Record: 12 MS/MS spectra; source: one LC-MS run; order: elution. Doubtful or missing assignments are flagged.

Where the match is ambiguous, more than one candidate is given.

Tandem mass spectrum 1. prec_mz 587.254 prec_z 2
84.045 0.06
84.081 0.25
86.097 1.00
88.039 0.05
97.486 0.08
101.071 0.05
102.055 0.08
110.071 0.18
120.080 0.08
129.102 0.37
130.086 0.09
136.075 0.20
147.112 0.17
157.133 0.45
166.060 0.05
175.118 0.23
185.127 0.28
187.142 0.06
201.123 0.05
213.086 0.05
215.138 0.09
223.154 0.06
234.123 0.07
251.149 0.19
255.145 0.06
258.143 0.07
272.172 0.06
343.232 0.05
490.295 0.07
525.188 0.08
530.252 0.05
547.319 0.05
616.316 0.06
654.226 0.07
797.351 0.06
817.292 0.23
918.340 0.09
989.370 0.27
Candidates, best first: {"ALATYENC[+45.9877]SR": "high, 99%"}
Peaks accounted for: E-H2O immonium 84.05, L/I immonium 86.10, E immonium 102.06, Y immonium 136.08, a2 157.13, y1 175.12, b2 185.13, y4 525.19, y5 654.23, y6 817.29, y7 918.34, y8 989.37

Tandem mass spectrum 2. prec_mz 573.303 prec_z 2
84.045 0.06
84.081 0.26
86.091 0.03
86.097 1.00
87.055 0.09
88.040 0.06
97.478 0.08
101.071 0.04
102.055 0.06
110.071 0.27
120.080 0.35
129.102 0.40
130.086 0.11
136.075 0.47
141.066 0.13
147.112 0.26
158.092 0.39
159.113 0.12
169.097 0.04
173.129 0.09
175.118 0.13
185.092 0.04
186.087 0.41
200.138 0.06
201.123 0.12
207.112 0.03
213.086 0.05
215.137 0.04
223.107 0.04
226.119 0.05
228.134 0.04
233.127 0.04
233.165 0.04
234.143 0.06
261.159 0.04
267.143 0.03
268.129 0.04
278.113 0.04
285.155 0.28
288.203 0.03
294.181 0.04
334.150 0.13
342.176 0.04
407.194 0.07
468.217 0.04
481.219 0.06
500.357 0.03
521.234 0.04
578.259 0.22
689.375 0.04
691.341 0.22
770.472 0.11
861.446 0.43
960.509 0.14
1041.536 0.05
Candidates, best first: {"NAVGILGNMEK": "high, 99%"}
Peaks accounted for: E-H2O immonium 84.05, K-NH3 immonium 84.08, L/I immonium 86.10, a1 87.06, E immonium 102.06, y1-H2O 129.10, y1-NH3 130.09, y1 147.11, a2 158.09, b2 186.09, int. AVG 228.13, b3-H2O 267.14, b3-NH3 268.13, b3 285.16, b4 342.18, y3 407.19, y4 521.23, y5 578.26, y6 691.34, y8 861.45, y9 960.51

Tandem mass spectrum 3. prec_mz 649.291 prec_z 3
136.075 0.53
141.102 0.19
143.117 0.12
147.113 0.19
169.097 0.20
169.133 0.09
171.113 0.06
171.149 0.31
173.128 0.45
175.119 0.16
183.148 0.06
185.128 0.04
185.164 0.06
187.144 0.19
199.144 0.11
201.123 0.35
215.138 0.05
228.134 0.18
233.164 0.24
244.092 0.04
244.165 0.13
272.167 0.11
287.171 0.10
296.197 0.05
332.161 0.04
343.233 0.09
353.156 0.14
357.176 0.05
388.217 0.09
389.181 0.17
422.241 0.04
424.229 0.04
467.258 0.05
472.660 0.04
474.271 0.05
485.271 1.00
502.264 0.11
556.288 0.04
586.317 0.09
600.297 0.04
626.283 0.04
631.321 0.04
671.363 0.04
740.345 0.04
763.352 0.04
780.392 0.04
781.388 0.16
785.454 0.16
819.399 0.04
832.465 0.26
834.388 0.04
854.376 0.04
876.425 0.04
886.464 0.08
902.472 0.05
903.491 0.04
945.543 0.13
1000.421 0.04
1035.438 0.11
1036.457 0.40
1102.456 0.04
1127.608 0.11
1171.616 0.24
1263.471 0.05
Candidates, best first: {"VVC[+45.9877]NPHEYNIMDPPSGK": "fairly high, 90%"}
Peaks accounted for: Y immonium 136.08, y1 147.11, a2 171.15, b2 199.14, y4 388.22, y5-H2O 467.26, y5 485.27, y6 600.30, b9 1102.46

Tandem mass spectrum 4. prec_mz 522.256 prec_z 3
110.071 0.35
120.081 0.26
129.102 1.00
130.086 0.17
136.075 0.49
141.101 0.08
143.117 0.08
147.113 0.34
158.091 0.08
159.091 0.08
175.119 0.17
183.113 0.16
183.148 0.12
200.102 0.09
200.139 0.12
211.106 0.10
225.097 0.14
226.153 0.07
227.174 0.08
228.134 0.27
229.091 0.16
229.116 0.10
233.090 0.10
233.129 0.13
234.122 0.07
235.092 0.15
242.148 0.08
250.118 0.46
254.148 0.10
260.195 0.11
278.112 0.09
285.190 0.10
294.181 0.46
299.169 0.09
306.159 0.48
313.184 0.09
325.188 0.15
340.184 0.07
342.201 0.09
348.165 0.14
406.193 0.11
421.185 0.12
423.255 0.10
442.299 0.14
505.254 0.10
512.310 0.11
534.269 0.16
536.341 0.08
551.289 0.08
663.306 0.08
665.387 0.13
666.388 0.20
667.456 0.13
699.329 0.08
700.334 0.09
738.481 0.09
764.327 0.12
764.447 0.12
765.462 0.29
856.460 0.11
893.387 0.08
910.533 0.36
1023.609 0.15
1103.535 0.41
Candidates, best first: {"IC[+45.9877]AKPLETELDMR": "high, 99%"}
Peaks accounted for: y1-NH3 158.09, y1 175.12, a2 235.09, y2 306.16, y3 421.19, y4 534.27, y5 663.31, y9 1103.54

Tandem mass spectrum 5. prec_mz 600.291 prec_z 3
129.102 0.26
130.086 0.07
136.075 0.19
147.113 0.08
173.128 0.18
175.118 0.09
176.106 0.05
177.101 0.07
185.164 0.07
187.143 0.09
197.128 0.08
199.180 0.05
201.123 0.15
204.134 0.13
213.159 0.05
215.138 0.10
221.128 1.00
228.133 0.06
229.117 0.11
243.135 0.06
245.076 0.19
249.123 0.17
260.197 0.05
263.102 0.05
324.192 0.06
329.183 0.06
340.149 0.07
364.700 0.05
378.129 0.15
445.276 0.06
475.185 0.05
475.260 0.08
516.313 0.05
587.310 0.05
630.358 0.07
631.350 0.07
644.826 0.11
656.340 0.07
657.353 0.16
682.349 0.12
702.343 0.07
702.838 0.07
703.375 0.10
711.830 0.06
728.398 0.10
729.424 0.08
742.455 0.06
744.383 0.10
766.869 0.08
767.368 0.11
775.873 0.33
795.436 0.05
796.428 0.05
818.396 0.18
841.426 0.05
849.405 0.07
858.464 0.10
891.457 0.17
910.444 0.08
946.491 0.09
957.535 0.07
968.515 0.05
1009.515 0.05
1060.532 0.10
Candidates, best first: {"TFFDDLNKDLDRDGK": "high, 99%"}
Peaks accounted for: y1-H2O 129.10, y1-NH3 130.09, y1 147.11, int. DL-CO 201.12, y2 204.13, a2 221.13, int. LN 228.13, int. DL 229.12, b2 249.12, int. FD 263.10, int. FDD 378.13, y4 475.26, y10++ 587.31, y11++ 644.83, y12++ 702.34, y12++ M+1 702.84, y6 703.38, y13-H2O++ 766.87, y13-NH3++ 767.37, y13++ 775.87, y7 818.40, y14++ 849.41, y8 946.49, y9 1060.53

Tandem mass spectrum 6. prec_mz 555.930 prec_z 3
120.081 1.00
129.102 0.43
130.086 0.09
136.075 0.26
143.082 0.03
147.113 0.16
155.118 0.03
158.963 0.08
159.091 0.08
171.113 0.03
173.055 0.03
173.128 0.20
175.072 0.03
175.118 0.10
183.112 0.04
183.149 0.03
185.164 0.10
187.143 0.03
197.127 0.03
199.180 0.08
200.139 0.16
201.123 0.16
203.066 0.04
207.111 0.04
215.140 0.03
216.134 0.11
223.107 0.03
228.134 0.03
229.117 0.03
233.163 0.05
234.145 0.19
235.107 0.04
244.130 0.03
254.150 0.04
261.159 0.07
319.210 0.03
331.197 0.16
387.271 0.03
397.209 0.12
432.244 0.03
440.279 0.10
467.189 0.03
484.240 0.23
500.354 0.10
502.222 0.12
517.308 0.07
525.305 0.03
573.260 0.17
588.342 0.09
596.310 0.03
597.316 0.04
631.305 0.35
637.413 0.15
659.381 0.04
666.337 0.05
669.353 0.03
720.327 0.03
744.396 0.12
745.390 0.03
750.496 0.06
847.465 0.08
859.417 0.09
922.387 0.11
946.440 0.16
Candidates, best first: {"SKGNDAFSDLFSYSK": "high, 99%"}
Peaks accounted for: F immonium 120.08, y1-H2O 129.10, y1-NH3 130.09, Y immonium 136.08, y1 147.11, int. SD-CO 175.07, int. DL-CO 201.12, int. SD 203.07, int. FS-CO 207.11, b2 216.13, int. DL 229.12, int. LF-CO 233.16, y2 234.15, int. FS 235.11, int. LF 261.16, y3 397.21, y4 484.24, b5 502.22, b6 573.26, y5 631.31, b7 720.33, y6 744.40, y7 859.42, b9 922.39, y8 946.44

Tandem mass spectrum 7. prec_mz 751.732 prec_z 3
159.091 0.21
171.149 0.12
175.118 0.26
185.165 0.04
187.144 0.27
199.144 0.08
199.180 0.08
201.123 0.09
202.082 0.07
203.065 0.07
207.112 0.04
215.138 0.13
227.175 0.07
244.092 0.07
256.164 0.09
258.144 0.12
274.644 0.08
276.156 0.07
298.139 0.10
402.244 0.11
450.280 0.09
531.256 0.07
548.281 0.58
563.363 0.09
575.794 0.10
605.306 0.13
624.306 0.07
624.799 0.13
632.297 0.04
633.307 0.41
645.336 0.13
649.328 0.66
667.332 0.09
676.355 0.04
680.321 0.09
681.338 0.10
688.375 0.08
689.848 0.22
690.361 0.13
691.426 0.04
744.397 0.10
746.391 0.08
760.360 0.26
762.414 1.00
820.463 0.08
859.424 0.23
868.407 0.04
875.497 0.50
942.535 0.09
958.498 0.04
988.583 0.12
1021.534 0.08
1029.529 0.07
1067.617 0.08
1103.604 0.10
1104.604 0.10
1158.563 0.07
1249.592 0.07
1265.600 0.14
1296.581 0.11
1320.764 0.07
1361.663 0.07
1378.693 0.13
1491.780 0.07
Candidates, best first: {"KLAHLQESNEDLLLTPFER": "high, 99%"}
Peaks accounted for: y1 175.12, int. LT-CO 187.14, int. LL-CO 199.18, int. SN 202.08, int. LT 215.14, int. LL 227.18, int. NE 244.09, y4++ 274.64, b4 450.28, y4-NH3 531.26, y4 548.28, b5 563.36, b10++ 575.79, b11-H2O++ 624.31, b11-NH3++ 624.80, y5-NH3 632.30, b11++ 633.31, y5 649.33, b12-NH3++ 681.34, b12++ 689.85, b6 691.43, y6-H2O 744.40, b13++ 746.39, y6 762.41, b7 820.46, y7 875.50, y8 988.58, b9 1021.53, y9 1103.60, y9 M+1 1104.60, b11 1265.60, b12-NH3 1361.66, b12 1378.69, b13 1491.78

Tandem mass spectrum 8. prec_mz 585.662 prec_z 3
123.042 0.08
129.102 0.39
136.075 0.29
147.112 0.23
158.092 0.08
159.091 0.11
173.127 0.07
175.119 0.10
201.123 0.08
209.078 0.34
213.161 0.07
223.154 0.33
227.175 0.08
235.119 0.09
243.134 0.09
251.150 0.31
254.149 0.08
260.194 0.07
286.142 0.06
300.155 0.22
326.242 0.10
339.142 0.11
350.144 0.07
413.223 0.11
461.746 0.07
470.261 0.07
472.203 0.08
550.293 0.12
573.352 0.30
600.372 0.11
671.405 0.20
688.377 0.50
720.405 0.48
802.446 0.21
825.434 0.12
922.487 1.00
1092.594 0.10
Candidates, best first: {"HLGELLGIPHDLVWR": "high, 99%"}
Peaks accounted for: y1-NH3 158.09, W immonium 159.09, y1 175.12, int. LV 213.16, a2 223.15, int. LL 227.18, int. PH 235.12, int. EL 243.13, b2 251.15, int. LGE 300.16, int. PHD 350.14, y6++ 413.22, y7++ 461.75, b5 550.29, y4 573.35, y5 688.38, b7 720.41, y6 825.43, y7 922.49, y9 1092.59

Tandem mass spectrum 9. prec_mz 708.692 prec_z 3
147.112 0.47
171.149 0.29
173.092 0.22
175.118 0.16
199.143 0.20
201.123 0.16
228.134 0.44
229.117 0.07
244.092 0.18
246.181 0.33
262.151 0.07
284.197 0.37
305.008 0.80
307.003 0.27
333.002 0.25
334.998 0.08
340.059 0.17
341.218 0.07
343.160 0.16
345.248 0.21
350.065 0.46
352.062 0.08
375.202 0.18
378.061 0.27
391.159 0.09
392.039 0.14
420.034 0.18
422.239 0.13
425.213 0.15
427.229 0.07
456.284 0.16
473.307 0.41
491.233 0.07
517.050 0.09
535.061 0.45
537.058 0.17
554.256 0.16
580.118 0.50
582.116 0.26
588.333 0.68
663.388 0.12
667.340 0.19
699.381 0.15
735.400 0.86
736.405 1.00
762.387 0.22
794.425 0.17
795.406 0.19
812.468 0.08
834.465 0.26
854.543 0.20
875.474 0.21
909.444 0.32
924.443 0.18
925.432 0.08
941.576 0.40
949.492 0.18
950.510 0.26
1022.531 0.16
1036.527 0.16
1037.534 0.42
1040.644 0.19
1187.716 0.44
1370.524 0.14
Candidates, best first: {"TASLGNSKDDLLDMIQFGAK": "fairly high, 90%"}
Peaks accounted for: y1 147.11, b2 173.09, y2-NH3 201.12, y4 422.24, y7 794.43, y8 909.44, y9 1022.53

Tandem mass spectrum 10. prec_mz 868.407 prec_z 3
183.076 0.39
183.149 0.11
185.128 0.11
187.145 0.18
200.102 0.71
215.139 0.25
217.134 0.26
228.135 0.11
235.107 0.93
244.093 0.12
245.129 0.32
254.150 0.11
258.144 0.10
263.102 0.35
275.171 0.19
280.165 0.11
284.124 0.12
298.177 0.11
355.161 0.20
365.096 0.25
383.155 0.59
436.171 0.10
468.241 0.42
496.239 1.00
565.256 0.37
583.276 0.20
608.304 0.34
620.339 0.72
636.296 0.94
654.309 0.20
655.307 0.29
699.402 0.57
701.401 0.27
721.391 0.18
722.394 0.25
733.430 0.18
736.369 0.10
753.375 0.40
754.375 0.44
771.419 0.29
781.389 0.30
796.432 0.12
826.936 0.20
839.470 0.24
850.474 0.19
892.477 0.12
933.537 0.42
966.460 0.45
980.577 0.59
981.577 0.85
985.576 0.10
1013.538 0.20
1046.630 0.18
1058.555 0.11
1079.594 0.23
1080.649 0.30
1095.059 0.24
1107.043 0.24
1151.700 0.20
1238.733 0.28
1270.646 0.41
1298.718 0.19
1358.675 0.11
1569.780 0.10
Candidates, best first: {"DFEPFDASHYTTLLGQFQASSNK": "low, 60%"}
Peaks accounted for: a2 235.11, b2 263.10, y7 781.39, y9 966.46

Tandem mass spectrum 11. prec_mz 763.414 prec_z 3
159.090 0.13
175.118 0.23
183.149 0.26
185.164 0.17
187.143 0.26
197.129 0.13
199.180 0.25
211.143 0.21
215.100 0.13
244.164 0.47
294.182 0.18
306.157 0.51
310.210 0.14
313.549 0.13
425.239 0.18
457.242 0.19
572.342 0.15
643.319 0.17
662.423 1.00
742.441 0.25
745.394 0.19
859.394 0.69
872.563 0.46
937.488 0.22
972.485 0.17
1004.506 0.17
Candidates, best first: {"[-17.0265]-QLKPLVPLVDETLSEWYFK": "fairly high, 90%"}
Peaks accounted for: W immonium 159.09, int. PL-CO 183.15, a2 197.13, int. PL 211.14, int. VD 215.10, y2 294.18, int. PLV 310.21, int. PLVD 425.24, y3 457.24, y4 643.32, b6 662.42, b7-NH3 742.44, y6 859.39, b8 872.56, y7 972.49

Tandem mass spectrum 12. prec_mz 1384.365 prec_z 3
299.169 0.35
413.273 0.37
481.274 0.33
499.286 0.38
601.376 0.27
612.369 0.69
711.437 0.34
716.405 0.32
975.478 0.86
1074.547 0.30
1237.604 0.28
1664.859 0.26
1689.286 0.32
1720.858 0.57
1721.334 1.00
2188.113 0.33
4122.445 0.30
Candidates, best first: {"VAQSLIVPTNTGNM[+15.9949]YTASVYAAFASLLNYVGSDDLQGKR": "fairly high, 90%"}
Peaks accounted for: b3 299.17, int. SLIV 413.27, b5-H2O 481.27, b5 499.29, y5 601.38, b6 612.37, b7 711.44, y6 716.41, y9 975.48, y10 1074.55, y11 1237.60, y15 1664.86, y20 2188.11

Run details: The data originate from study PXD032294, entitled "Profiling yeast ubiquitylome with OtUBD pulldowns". Source species: Saccharomyces cerevisiae. Experimental condition: material: whole cell lysate, affinity pulldown eluate; medium: YPD; time: mid-exponential phase. Proteins were digested with trypsin. MS used: Q Exactive.